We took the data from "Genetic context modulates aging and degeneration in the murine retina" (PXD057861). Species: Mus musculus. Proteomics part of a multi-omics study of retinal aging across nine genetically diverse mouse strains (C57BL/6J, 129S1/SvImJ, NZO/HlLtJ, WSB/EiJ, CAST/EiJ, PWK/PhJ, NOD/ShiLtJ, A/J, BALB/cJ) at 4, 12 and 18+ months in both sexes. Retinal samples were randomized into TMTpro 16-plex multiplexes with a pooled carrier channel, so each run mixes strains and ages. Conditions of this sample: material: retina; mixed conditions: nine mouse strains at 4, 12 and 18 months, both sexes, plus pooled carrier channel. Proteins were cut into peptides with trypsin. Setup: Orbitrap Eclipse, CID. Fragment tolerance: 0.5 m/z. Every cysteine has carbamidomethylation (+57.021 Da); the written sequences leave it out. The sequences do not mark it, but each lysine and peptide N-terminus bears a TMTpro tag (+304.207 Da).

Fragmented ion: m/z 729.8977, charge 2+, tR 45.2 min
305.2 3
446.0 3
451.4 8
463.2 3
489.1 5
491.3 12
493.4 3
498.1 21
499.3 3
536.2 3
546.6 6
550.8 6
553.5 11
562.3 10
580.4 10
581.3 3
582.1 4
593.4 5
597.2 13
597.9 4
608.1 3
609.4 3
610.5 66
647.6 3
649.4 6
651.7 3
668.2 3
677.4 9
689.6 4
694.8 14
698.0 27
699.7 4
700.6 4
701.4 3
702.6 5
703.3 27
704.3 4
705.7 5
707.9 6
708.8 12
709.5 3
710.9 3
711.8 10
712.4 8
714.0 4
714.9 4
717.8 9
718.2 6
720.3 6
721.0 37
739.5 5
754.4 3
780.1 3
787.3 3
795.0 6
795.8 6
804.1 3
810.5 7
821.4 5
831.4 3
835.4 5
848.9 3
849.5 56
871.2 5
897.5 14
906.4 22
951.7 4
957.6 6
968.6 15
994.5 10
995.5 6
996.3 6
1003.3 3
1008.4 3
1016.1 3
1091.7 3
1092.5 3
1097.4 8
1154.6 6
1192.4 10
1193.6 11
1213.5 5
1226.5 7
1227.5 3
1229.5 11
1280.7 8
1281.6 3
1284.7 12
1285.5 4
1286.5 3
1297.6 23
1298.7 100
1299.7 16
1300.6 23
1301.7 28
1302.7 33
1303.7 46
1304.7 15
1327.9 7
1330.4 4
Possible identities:
1. GEASAEGPPLAR: 99%
PTMs: only the fixed ones
Chemical formula: C56[13C]7H104N16[15N]2O21
Share of listed intensity explained: 31%
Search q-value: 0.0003
From protein: Caskin-1 (Caskin1, Q6P9K8)
Location: 1108-1119
Neutral mass: 1457.781 Da
Assignments:
553.5	y5
610.5	y6
739.5	y7
810.5	y8
897.5	y9
968.6	y10
1097.4	y11
491.3	b2
562.3	b3
649.4	b4
849.5	b6
906.4	b7
1284.7	b11
593.4	y6-NH3
703.3	b5-NH3
831.4	b6-H2O
721.0	precursor-H2O++
704.3	b5-NH3 iso1
1285.5	b11 iso1